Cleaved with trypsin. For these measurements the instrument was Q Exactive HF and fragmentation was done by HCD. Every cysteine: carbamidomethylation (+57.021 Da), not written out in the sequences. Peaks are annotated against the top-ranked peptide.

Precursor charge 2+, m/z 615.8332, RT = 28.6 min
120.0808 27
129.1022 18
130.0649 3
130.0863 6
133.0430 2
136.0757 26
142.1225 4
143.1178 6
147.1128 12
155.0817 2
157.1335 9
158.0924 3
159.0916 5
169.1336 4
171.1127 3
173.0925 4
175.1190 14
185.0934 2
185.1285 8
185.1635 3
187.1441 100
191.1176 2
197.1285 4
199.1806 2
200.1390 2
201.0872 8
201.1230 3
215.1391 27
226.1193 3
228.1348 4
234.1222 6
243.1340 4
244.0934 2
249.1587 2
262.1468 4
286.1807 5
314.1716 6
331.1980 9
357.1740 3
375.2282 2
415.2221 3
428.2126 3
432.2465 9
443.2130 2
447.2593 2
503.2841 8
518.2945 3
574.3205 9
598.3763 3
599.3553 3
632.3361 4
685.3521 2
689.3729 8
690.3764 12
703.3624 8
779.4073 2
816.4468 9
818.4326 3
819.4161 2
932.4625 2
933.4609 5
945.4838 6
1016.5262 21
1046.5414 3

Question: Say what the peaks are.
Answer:
y1: 147.1128
y3: 375.2282
y4: 432.2465
y5: 503.2841
y6: 574.3205
y7: 703.3624
y8: 816.4468
y9: 945.4838
y10: 1016.5262
b2: 215.1391
b4: 415.2221
y1-H2O: 129.1022
y1-NH3: 130.0863
y7-H2O: 685.3521
b2-H2O: 197.1285
a2: 187.1441
int. GL-CO: 143.1178
int. IA-CO: 157.1335
int. GL: 171.1127
int. AE-CO: 173.0925
int. IA: 185.1285
int. AE: 201.0872
int. EL: 243.1340
int. IAE: 314.1716
int. AELE: 443.2130

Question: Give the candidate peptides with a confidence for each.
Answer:
1. TIAELEAAGLDK (prob. 99%)

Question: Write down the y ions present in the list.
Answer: y1, y3, y4, y5, y6, y7, y8, y9 and y10.

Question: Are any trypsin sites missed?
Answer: No.